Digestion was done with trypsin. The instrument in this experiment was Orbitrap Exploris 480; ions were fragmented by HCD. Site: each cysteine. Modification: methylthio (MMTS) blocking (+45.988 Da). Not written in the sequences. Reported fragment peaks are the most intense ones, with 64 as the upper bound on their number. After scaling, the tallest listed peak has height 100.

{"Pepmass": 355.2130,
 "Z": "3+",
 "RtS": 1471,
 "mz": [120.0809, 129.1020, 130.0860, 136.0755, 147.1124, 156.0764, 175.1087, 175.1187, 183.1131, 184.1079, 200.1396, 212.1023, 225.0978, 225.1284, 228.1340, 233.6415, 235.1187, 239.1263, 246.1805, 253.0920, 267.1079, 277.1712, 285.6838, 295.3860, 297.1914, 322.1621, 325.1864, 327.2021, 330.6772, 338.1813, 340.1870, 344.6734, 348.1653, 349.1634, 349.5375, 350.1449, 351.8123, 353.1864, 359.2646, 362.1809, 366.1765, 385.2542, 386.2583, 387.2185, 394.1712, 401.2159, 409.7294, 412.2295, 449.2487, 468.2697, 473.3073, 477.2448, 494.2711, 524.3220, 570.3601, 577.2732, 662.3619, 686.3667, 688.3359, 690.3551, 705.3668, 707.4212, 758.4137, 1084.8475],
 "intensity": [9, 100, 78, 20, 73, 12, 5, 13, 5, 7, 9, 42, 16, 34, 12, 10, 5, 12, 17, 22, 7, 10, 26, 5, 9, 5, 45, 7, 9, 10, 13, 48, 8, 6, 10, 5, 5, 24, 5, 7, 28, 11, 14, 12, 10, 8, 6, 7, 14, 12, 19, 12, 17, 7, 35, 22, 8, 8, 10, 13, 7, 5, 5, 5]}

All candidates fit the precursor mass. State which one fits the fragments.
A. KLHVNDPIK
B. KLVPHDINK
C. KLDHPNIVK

C = KLDHPNIVK. b and y ions that find a matching peak: 2 for A, 2 for B and 12 for C.

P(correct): 0.99
Matched peaks: 129.10 is y1-18, 130.09 is y1-17, 147.11 is y1, 344.67 is b6-17^2+, 325.19 is internal PNI, 212.10 is internal PN, 570.36 is y5, 366.18 is internal LDH, 285.68 is y5^2+, 353.19 is b6^2+, 253.09 is internal DH, 473.31 is y4, 494.27 is b4, 246.18 is y2, 225.10 is internal DH-28, 340.19 is b3-17, 477.24 is b4-17, 228.13 is internal NI, 468.27 is y8^2+, 239.13 is b4-17^2+, 277.17 is y5-17^2+, 349.54 is precursor-17^3+, 688.34 is b6-17, 200.14 is internal NI-28, 401.22 is b7-17^2+, 184.11 is internal PN-28, 705.37 is b6, 327.20 is internal NIV, 409.73 is b7^2+, 349.16 is internal HPN, 235.12 is internal HP, 359.26 is y3, 707.42 is y6, 350.14 is internal DHP